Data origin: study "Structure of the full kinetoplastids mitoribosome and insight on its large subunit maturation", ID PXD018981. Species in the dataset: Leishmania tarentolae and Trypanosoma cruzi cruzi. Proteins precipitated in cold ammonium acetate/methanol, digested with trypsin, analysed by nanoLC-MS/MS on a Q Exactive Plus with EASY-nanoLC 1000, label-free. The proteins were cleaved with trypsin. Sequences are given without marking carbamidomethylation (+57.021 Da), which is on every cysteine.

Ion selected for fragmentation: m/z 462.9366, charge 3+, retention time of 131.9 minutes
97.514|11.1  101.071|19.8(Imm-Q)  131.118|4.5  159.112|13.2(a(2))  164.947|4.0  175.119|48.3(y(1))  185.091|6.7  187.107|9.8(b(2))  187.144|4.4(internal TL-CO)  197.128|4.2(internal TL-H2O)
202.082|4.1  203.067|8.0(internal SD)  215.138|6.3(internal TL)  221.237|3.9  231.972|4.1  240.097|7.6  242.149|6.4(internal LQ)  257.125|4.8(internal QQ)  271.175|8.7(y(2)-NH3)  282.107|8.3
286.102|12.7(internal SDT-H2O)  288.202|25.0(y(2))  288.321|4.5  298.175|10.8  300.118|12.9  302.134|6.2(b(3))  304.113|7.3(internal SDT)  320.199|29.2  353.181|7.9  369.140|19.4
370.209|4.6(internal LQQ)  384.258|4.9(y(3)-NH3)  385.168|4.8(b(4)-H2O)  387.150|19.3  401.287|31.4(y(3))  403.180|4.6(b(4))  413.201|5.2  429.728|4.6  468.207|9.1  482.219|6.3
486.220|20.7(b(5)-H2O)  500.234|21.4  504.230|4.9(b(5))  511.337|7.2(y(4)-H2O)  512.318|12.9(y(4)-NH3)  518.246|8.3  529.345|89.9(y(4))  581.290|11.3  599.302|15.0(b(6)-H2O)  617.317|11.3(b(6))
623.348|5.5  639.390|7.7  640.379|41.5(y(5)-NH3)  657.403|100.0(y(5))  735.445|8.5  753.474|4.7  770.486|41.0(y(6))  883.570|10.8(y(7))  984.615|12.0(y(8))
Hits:
1) VSDTTLLQQLIR (99%)
Modified residues: none
Matched intensity: 71%
Bonds covered: 10 of 11
Observed mass: 1385.788 Da
Stretches of unproven order: V1-S2